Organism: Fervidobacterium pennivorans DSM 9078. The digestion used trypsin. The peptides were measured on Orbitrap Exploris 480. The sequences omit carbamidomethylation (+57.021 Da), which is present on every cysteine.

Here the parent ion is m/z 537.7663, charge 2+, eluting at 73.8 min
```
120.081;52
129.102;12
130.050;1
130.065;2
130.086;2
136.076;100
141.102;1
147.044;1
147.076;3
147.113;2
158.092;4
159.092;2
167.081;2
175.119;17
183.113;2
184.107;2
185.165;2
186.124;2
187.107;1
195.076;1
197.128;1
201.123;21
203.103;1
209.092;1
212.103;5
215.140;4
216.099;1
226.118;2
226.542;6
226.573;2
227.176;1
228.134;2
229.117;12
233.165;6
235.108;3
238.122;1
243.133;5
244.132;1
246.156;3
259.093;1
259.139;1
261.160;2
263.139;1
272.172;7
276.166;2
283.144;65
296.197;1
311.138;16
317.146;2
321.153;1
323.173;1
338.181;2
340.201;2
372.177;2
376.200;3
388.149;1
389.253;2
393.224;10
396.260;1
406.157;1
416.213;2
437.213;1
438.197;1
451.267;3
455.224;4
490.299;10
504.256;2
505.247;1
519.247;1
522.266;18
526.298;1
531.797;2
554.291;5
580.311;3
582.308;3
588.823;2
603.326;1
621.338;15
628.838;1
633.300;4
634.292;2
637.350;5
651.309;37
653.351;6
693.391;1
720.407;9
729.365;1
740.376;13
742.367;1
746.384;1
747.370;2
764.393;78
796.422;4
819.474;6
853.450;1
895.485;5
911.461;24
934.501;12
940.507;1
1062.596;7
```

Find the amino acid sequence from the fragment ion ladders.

A neutral mass of 1073.518 Da follows from the precursor at m/z 537.7663 with charge 2+.

y ladder from the C-terminus, baseline water + proton = 19.018:
y1 175.119: +156.101 = R
y2 246.156: +71.037 = A
y3 393.224: +147.068 = F
y4 522.266: +129.042 = E
y5 651.309: +129.043 = E
y6 764.393: +113.084 = L/I
y7 911.461: +147.068 = F
Last y ion to MH+: 163.06 = Y

We match the spectrum to YFLEEFAR, calculated mass 1073.518 Da. The ladders do not distinguish L from I.

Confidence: 0.99
Fragment annotation: imm(Y) at 136.076 | y6 at 764.393 | a2 at 283.144 | imm(F) at 120.081 | y5 at 651.309 | y7 at 911.461 | y4 at 522.266 | y1 at 175.119 | b2 at 311.138 | y3 at 393.224 | int. FL-CO at 233.165 | int. LE at 243.133 | y5-H2O at 633.300 | int. LE-CO at 215.140 | y1-NH3 at 158.092 | y3-NH3 at 376.200 | y2 at 246.156 | int. LEE at 372.177 | int. FL at 261.160 | y6-NH3 at 747.370 | y4-H2O at 504.256 | int. EEF-H2O at 388.149 | int. EE at 259.093 | y6-H2O at 746.384 | int. EEF at 406.157 | int. FLEE at 519.247